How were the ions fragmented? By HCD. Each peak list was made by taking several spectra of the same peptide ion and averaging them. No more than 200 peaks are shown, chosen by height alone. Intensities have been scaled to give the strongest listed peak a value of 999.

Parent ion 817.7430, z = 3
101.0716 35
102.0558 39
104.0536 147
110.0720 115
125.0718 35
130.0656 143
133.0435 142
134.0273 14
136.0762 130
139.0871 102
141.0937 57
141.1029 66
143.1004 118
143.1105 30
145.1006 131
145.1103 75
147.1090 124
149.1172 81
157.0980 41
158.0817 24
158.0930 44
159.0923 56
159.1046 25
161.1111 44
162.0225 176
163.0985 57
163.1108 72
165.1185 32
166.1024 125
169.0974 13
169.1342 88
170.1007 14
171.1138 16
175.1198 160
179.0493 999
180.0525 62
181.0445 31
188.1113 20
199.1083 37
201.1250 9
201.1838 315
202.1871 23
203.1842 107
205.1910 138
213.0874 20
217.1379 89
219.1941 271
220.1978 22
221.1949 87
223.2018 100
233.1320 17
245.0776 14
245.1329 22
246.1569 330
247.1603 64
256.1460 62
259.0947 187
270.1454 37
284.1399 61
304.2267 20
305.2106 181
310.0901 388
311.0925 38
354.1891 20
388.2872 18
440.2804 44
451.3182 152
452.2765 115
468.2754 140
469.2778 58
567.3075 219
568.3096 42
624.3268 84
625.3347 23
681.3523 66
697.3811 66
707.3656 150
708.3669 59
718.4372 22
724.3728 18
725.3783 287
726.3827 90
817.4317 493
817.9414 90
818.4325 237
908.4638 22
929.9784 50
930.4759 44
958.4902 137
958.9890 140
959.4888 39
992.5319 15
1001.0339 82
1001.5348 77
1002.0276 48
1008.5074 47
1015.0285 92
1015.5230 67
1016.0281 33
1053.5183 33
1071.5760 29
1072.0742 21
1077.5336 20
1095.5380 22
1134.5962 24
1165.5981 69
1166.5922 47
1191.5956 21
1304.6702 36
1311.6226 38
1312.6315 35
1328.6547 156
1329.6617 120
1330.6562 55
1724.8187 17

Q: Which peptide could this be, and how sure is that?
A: {"(+304.21)-FDGTPWSTDK(+304.21)DGIIMC(+57.02)": "99%"}

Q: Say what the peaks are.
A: M immonium 104.05; C(cam) immonium 133.04; W immonium 159.09; y1+ 179.05; y1+ isotope 180.05; cleaved tag 305.21; y2+ 310.09; y2+ isotope 311.09; b1+ 452.28; b2+ 567.31; b2+ isotope 568.31; b3+ 624.33; b3+ isotope 625.33; a4+ 697.38; b4-H2O+ 707.37; b4-H2O+ isotope 708.37; internal-K(+304.21)DGI 718.44; b4+ 725.38; b4+ isotope 726.38; b11++ 929.98; b11++ isotope 930.48; b12++ 958.49; b12++ isotope 958.99; b12++ 2nd isotope 959.49; b6+ 1008.51; b13++ 1015.03; b13++ isotope 1015.52; b13++ 2nd isotope 1016.03; b14++ 1071.58; b14++ isotope 1072.07; b7-H2O+ 1077.53; b7+ 1095.54; b9+ 1311.62; b9+ isotope 1312.63

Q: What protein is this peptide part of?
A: Phosphoglucomutase (pgm, P36938), residues 400 to 415.

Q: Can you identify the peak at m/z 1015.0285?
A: Ion b13++ is the peak at m/z 1015.0285: the first 13 residues (FDGTPWSTDKDGI), charge 2+.

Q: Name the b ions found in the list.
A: b1, b2, b3, b4, b6, b7, b9, b11, b12, b13 and b14.